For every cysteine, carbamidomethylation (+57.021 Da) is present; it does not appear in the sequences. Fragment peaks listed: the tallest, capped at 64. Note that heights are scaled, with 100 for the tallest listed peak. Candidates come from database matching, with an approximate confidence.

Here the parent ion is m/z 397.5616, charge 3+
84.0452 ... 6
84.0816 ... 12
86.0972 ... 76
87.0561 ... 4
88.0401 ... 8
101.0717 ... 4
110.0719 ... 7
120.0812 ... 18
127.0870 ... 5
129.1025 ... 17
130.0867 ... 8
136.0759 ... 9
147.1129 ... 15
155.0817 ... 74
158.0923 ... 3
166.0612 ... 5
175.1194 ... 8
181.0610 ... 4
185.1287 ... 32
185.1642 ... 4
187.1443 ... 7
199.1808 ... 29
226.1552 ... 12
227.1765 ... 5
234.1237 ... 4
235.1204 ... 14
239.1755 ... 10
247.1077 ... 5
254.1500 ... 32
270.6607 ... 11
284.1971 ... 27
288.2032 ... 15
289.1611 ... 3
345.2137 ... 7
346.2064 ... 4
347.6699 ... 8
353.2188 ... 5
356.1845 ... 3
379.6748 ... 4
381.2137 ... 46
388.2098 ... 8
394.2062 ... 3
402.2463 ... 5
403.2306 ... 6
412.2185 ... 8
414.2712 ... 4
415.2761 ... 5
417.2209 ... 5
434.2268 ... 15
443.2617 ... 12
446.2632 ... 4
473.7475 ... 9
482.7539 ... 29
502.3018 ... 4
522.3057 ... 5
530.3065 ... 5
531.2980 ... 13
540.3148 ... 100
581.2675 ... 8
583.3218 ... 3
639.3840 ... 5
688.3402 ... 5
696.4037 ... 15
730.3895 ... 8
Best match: IIPHFHTPTK
Estimated probability: 0.99
Chemical formula: C57H87N15O13
Calculated monoisotopic mass: 1189.6608 Da
Mass error: +1.8 ppm
Backbone bonds with an ion: 7 of 9
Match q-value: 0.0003
Taxon: Saccharomyces cerevisiae
Measured neutral mass: 1189.663 Da
Fragment ions: 147.1129 y1+ | 345.2137 y3+ | 446.2632 y4+ | 583.3218 y5+ | 730.3895 y6+ | 434.2268 y7++ | 482.7539 y8++ | 227.1765 b2+ | 129.1025 y1-H2O+ | 130.0867 y1-NH3+ | 473.7475 y8-H2O++ | 199.1808 a2+ | 84.0816 imm(K-NH3) | 86.0972 imm(L/I) | 110.0719 imm(H) | 120.0812 imm(F)

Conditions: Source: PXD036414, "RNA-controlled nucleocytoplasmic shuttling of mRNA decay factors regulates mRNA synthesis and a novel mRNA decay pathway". Source organism: Saccharomyces cerevisiae. Digestion enzyme: trypsin. Tandem mass spectra were obtained on Q Exactive by means of HCD fragmentation.